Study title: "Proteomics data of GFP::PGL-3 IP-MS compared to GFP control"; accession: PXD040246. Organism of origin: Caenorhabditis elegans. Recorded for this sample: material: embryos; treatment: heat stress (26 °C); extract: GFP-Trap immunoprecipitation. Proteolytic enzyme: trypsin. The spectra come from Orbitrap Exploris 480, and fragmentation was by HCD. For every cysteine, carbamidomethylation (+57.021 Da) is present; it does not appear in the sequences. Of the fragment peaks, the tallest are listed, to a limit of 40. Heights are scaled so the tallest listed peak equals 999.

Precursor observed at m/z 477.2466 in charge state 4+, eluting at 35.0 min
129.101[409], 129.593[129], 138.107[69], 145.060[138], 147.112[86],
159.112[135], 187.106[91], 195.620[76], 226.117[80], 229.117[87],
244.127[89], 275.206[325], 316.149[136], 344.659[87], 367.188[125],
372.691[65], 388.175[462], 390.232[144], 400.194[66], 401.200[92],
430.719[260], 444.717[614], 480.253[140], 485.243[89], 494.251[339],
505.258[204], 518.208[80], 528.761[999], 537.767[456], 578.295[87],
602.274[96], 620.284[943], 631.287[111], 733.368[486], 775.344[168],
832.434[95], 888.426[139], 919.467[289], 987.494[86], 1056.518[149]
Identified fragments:
528.76: b(11)-H2O++
620.28: y(5)
444.72: b(9)++
733.37: y(6)
388.18: b(8)++
537.77: b(11)++
129.10: y(1)-H2O
494.25: b(10)++
275.21: y(2)
919.47: y(8)
505.26: y(4)
775.34: b(8)
1056.52: b(11)-H2O
390.23: y(3)
888.43: b(9)
145.06: b(2)
129.59: y(2)-NH3++
367.19: y(6)++
602.27: y(5)-H2O
832.43: y(7)
187.11: y(3)-NH3++
244.13: y(4)-H2O++
485.24: b(10)-H2O++
229.12: DL internal
578.30: b(12)-H2O++
147.11: y(1)
987.49: b(10)
195.62: y(3)++
138.11: y(2)++
Call: SGLGHAHDLVSVIDDDKK
Confidence in the match: 99%
Mods: none; Molecular formula: C81H132N24O29; Theoretical neutral mass: 1904.9592 Da; Precursor mass error: -1.0 ppm; Cleavages seen: 11 of 17; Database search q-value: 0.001; Source protein: Guanyl-specific ribonuclease pgl-1 (pgl-1, Q9TZQ3); Taxon: Caenorhabditis elegans; Measured neutral mass: 1904.957 Da; Peptide ends: one end was not made by the enzyme